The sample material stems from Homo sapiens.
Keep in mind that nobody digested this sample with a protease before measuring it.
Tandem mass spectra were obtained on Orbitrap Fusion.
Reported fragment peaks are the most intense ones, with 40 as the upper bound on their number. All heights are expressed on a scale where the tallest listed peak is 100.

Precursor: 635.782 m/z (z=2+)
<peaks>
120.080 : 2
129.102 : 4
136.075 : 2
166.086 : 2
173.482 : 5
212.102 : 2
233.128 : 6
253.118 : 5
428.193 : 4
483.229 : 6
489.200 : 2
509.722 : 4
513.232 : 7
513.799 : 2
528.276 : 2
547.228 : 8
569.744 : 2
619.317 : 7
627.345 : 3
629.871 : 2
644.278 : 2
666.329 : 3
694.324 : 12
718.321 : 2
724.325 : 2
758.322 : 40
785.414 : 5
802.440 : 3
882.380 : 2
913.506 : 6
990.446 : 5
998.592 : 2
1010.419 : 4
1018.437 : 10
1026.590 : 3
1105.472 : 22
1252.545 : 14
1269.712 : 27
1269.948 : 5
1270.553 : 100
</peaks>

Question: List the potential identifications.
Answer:
#1 RM(ox)QDPNPYSF (0.99)

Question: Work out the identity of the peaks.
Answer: 166.086 is y1; 253.118 is y2; 513.232 is y4; 724.325 is y6; 547.228 is b4; 644.278 is b5; 758.322 is b6; 428.193 is b7^2; 1018.437 is b8; 509.722 is b8^2; 1105.472 is b9; 483.229 is b4-CH4SO; 694.324 is b6-CH4SO; 990.446 is a8; 1270.553 is precursor; 120.080 is imm F; 136.075 is imm Y
Probably co-isolated: RLEEVTGKLQV, charge 2, m/z 636.37; its peaks: 528.276 is b4; 627.345 is b5; 785.414 is b7; 913.506 is b8; 1026.590 is b9